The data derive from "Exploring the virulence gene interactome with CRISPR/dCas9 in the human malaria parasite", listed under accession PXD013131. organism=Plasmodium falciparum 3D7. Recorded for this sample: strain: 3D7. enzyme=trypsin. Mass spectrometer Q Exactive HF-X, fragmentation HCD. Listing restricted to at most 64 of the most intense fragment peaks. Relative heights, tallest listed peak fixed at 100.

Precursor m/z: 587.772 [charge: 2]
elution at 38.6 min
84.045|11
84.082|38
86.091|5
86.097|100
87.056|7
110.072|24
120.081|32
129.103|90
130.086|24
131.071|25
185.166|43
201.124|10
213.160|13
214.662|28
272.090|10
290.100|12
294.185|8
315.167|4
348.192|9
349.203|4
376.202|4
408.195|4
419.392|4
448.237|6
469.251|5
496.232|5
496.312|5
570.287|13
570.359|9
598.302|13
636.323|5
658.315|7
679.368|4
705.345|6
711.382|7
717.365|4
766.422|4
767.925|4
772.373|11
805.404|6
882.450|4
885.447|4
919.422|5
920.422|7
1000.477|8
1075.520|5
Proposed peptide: SSDINFYSNK
How sure: 0.99
Also possible: -
Modified residues: none; Molecular formula: C51H75N13O19; Theoretical neutral mass: 1173.5302 Da; Backbone bonds with an ion: 5 of 9; Protein match: t-SNARE coiled-coil homology domain-containing protein (PF3D7_1427300, Q8ILJ1); Organism: Plasmodium falciparum
Assigned peaks:
84.082: imm(K-NH3)
86.097: imm(L/I)
87.056: imm(N)
120.081: imm(F)
129.103: y(1)-H2O
130.086: y(1)-NH3
272.090: b(3)-H2O
290.100: b(3)
348.192: y(3)
658.315: y(5)
772.373: y(6)
885.447: y(7)
1000.477: y(8)